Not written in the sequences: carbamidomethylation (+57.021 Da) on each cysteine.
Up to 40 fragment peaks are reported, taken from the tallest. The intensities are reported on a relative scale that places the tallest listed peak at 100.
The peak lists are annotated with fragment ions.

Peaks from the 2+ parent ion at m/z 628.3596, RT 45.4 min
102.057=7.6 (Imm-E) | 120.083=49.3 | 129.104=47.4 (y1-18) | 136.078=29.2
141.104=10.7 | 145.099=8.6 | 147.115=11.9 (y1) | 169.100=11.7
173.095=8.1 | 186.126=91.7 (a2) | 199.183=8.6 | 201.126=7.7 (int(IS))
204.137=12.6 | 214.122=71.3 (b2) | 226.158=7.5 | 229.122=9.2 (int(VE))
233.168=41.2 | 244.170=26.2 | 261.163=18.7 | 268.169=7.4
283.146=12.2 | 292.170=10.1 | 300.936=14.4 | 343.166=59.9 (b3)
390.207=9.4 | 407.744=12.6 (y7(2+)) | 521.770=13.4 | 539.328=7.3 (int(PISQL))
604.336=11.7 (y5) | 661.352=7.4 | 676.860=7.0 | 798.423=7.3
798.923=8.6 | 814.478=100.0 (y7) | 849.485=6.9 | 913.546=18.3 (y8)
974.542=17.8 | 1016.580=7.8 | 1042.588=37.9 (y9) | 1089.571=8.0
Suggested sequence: NVEVPISQLEK - high
Modifications: none
Chemical formula: C55H94N14O19
Mass error: +18.0 ppm
Intensity explained: 57%
Cleavages seen: 5 of 10

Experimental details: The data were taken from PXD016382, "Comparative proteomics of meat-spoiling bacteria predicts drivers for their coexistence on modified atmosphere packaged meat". Sample details: material: bacterial cells; medium: meat simulation medium; time: exponential growth phase. Enzymatic digestion was performed using trypsin. Tandem mass spectra were obtained on Q Exactive HF-X by means of HCD fragmentation.